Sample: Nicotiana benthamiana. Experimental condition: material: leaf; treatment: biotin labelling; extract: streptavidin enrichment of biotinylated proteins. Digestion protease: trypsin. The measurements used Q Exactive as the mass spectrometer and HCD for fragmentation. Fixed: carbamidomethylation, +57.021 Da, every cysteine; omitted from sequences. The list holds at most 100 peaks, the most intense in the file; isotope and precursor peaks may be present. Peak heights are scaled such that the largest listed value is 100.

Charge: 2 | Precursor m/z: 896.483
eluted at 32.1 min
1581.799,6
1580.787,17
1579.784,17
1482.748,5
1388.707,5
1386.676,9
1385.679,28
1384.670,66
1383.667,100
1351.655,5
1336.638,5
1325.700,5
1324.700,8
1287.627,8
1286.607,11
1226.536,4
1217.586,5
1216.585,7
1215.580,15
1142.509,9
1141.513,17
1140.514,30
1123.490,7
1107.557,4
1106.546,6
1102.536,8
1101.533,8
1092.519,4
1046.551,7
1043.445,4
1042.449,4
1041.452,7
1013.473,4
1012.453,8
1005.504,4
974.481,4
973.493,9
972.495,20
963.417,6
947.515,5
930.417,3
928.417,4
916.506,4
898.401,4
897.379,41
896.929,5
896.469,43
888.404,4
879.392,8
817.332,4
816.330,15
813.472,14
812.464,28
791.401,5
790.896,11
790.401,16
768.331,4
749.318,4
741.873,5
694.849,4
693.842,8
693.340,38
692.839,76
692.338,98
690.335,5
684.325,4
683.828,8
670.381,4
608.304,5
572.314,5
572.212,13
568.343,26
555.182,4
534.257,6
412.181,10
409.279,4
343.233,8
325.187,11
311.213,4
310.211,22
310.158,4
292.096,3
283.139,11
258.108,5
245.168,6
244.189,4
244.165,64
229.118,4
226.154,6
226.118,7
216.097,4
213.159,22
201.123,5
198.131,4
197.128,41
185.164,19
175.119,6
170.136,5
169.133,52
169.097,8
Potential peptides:
#1 LVPVPANECPFPQVPK - highly likely
Molecular formula: C83H130N20O22S | Monoisotopic mass: 1790.9389 Da | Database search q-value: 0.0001 | Measured neutral mass: 1790.951 Da
Ion assignments: PA internal at 169.097; VP-CO internal at 169.133; VP-CO internal iso1 at 170.136; a2 at 185.164; VP internal at 197.128; VP internal iso1 at 198.131; b2 at 213.159; PQ internal at 226.118; y2-H2O at 226.154; y2 at 244.165; y2 iso1 at 245.168; PAN internal at 283.139; b3 at 310.211; b3 iso1 at 311.213; PQV internal at 325.187; y3 at 343.233; b4 at 409.279; PANE internal at 412.181; y5 at 568.343; PANEC internal at 572.212; PVPANE internal at 608.304; y12-NH3++ at 683.828; y12-NH3++ iso1 at 684.325; y12++ at 692.338; y12++ iso1 at 692.839; y12++ iso2 at 693.340; y12++ iso3 at 693.842; y13++ at 741.873; y14++ at 790.401; y14++ iso1 at 790.896; y14++ iso2 at 791.401; y7 at 812.464; y7 iso1 at 813.472; precursor++ at 896.469; y8 at 972.495; y8 iso1 at 973.493; y9 at 1101.533; y9 iso1 at 1102.536; y10 at 1215.580; y10 iso1 at 1216.585; y10 iso2 at 1217.586; y11 at 1286.607; y12 at 1383.667; y12 iso1 at 1384.670; y12 iso2 at 1385.679; y12 iso3 at 1386.676; y13 at 1482.748; y14 at 1579.784; y14 iso1 at 1580.787; y14 iso2 at 1581.799